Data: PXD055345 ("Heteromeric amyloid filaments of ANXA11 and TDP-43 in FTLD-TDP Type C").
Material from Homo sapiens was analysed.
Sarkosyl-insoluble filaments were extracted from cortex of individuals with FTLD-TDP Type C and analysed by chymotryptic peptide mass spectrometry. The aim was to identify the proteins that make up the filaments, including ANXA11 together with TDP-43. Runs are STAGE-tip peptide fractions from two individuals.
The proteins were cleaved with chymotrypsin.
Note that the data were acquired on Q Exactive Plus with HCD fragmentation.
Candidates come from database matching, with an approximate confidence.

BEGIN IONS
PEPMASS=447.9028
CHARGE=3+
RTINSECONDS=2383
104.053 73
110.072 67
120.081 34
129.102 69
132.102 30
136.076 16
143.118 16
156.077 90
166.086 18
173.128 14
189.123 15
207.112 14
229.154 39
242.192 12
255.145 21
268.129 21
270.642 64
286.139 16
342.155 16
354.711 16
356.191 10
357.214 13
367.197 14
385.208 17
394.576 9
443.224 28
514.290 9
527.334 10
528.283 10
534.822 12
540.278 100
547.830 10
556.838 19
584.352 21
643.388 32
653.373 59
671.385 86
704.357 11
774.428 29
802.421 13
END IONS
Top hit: VRGTLGSMPSTVH
Probability: 0.99
Elemental formula: C56H96N18O18S
Theoretical neutral mass: 1340.6871 Da
Matched intensity: 67%
Source protein: Dedicator of cytokinesis protein 3 (DOCK3, Q8IZD9)
Protein's organism: Homo sapiens
Observed mass: 1340.687 Da
Order not shown by the fragments: V1-L5
Assignments: 104.053 Imm-M, 110.072 Imm-H, 120.081 b2-NH3^2, 156.077 y1, 255.145 y2, 268.129 PST-H2O internal, 270.642 y5^2, 286.139 PST internal, 356.191 y3, 385.208 PSTV internal, 443.224 y4, 527.334 b5, 540.278 y5, 584.352 b6, 643.388 a7, 653.373 b7-H2O, 671.385 b7, 774.428 a8, 802.421 b8